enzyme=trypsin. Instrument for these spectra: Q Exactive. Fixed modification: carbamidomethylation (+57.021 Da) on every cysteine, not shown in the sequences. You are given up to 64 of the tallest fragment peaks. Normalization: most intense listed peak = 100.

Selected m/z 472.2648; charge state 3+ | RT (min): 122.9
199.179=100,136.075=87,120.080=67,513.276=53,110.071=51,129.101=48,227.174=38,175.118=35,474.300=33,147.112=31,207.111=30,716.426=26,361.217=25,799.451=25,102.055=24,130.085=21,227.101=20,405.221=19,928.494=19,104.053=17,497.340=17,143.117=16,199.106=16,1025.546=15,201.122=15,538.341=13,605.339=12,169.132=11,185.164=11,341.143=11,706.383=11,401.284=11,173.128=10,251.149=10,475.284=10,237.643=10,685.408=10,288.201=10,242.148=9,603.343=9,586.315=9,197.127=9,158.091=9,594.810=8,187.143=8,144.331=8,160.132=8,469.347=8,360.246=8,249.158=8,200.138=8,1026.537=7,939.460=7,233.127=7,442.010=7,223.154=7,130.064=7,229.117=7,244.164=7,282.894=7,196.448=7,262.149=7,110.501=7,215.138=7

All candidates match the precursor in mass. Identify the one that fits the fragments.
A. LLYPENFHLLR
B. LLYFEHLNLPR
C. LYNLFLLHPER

Pick A, LLYPENFHLLR. Matched b and y fragment ions: 11 for A, 5 for B and 1 for C.

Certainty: 99%
Assigned peaks:
y1 175.118
y2 288.201
y3 401.284
y4 538.341
y5 685.408
y6 799.451
y7 928.494
y8 1025.546
y8^2 513.276
y9^2 594.810
b2 227.174
y1-NH3 158.091
a2 199.179
internal PE-CO 199.106
internal HL-CO 223.154
internal PE 227.101
internal HL 251.149
internal PEN 341.143
Imm-E 102.055
Imm-H 110.071
Imm-F 120.080
Imm-Y 136.075